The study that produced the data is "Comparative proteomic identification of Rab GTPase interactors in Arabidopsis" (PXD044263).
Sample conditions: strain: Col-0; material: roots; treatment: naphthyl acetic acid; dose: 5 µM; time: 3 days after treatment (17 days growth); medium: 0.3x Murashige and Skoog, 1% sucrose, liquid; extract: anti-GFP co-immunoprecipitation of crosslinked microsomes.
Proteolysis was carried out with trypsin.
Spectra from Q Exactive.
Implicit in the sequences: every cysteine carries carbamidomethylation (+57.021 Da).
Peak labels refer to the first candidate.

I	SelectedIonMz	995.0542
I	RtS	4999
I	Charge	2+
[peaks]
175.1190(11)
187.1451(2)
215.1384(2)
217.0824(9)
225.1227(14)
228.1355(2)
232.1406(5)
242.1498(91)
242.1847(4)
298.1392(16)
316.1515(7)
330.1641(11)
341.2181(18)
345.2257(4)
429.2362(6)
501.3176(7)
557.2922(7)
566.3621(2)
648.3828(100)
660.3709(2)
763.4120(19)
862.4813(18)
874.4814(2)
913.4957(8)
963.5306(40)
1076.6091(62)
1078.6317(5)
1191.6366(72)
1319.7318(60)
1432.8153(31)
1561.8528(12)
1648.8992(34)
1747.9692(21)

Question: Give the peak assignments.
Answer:
175.1190 → y(1) +R
232.1406 → y(2) +G
345.2257 → y(3) +L
501.3176 → y(5) +GV
648.3828 → y(6) +F
763.4120 → y(7) +D
862.4813 → y(8) +V
963.5306 → y(9) +T
1076.6091 → y(10) +L
1191.6366 → y(11) +D
1319.7318 → y(12) +K
660.3709 → y(12)²⁺
1432.8153 → y(13) +L
1561.8528 → y(14) +E
1648.8992 → y(15) +S
1747.9692 → y(16) +V
874.4814 → y(16)²⁺
242.1498 → b(2) +IQ
341.2181 → b(3) +V
557.2922 → b(5) +SE
913.4957 → b(8) +LKD
225.1227 → b(2)-NH3
187.1451 → internal LT-CO
215.1384 → internal LT
217.0824 → internal SE
228.1355 → internal QV
242.1847 → internal LK
298.1392 → internal VSE-H2O
316.1515 → internal VSE
330.1641 → internal SEL
429.2362 → internal VSEL

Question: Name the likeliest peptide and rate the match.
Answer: IQVSELKDLTVDFGVLGR
Confidence: 99%

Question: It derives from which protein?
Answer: (thale cress) hypothetical protein (AT9943_LOCUS2420, A0A7G2DTV8), residues 325 to 342; the same sequence is also encoded elsewhere (other genes: 5).

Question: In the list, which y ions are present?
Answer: y1, y2, y3, y5, y6, y7, y8, y9, y10, y11, y12, y13, y14, y15 and y16.

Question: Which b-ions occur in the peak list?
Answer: b2, b3, b5 and b8.

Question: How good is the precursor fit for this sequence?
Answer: The expected m/z is 995.0544, making the error -0.2 ppm.